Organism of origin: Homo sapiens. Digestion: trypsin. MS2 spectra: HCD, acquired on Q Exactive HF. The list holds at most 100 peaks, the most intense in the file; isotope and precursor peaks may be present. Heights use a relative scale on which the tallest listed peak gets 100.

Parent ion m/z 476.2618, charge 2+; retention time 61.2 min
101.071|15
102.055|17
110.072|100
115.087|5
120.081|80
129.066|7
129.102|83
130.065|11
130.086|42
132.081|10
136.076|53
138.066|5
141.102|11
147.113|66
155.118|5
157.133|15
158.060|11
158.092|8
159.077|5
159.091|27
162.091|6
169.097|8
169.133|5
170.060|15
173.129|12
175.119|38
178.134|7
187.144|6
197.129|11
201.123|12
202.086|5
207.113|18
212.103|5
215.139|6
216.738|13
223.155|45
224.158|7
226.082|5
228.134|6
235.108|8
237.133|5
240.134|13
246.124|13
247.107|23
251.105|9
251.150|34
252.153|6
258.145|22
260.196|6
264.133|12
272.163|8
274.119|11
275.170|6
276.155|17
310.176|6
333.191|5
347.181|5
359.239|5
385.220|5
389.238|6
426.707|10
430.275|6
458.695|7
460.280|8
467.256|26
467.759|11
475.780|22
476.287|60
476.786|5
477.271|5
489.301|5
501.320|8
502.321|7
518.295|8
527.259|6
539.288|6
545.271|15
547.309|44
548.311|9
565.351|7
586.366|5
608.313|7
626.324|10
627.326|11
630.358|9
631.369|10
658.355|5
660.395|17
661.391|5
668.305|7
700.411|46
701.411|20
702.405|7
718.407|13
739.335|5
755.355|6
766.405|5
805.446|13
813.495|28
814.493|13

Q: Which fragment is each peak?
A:
101.07 a1
102.06 Imm-E
129.10 y1-H2O
130.09 y1-NH3
136.08 Imm-Y
147.11 y1
258.15 y2-H2O
264.13 a2
274.12 b2-H2O
276.16 y2
389.24 y3
460.28 y4
467.26 p-H2O++
467.76 p-H2O++ isotope
545.27 b5-H2O
547.31 y5
548.31 y5 isotope
658.36 b6-H2O
660.40 y6
805.45 y7-H2O

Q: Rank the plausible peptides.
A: QYISAIEK - 99%
Probably co-isolated: RVEPGSPAEAAALR, charge 3, m/z 475.26; its peaks: y1 175.12, y3 359.24, b3 385.22, y4 430.28, b6 626.32, y6 630.36